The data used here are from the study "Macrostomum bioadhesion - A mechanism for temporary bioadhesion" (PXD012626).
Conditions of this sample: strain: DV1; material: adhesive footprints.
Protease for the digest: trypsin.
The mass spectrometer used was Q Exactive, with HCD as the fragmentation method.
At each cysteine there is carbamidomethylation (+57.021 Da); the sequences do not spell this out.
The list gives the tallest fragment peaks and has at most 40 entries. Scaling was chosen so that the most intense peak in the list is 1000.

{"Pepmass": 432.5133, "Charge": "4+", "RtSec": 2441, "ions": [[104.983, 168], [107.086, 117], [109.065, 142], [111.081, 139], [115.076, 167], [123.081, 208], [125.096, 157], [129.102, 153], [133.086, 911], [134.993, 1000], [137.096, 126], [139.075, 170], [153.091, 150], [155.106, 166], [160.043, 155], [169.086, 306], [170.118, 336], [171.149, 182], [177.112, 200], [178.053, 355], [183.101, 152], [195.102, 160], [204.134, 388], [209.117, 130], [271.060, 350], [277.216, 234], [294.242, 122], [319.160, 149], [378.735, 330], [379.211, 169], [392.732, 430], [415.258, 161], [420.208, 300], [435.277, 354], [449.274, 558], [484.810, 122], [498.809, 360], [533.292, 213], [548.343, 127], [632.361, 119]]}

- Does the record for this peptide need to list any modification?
  No, none to report.

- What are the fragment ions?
  y2 +GK (204.134), y3 +D (319.160), y4 +T (420.208), y5 +I (533.292), y6 +V (632.361), b7++ (392.732), b8++ +I (449.274), b9++ +V (498.809), b10++ +V (548.343), y1-H2O (129.102)

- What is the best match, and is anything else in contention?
  RRAGVPFIVVVITDGK - near certain

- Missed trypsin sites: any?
  n = 2; after R1 and R2.